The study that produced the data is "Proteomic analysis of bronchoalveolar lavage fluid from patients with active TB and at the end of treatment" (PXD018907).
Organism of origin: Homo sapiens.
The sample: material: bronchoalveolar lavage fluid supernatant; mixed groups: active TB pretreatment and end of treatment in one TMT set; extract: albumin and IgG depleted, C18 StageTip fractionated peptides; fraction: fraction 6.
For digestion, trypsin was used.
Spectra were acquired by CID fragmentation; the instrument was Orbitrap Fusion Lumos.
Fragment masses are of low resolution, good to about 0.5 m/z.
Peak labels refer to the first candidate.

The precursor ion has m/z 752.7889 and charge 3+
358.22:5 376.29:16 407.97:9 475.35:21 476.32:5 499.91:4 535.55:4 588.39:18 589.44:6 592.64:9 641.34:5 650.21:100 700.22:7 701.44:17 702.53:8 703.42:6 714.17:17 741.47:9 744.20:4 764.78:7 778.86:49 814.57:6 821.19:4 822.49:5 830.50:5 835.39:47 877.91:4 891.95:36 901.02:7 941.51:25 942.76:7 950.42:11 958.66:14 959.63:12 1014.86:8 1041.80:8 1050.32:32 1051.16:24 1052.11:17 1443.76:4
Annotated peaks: 376.29 y1, 475.35 y2, 588.39 y3, 701.44 y4, 830.50 y5, 958.66 y6, 901.02 y12^2+, 950.42 y13^2+, 814.57 b3, 407.97 b3^2+, 499.91 b5^2+, 535.55 b6^2+, 592.64 b7^2+, 650.21 b8^2+, 714.17 b9^2+, 778.86 b10^2+, 835.39 b11^2+, 891.95 b12^2+, 476.32 y2 iso1, 589.44 y3 iso1, 702.53 y4 iso1
Suggested sequence: (+229.16)-QVK(+229.16)PSANDQELLVK(+229.16) (0.99)
Modified residues: a TMT 6/10/11-plex tag on the N-terminus, a TMT 6/10/11-plex tag on K3 and a TMT 6/10/11-plex tag on K14
Chemical formula: C92[13C]12H177N22[15N]3O29
Error: -0.4 ppm
Explained intensity: 68%
Bonds covered: 12 of 13
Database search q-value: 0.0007
Protein match: BPI fold-containing family B member 1 (BPIFB1, Q8TDL5)
Species: Homo sapiens
Neutral mass: 2255.345 Da
Specificity: one end was not made by the enzyme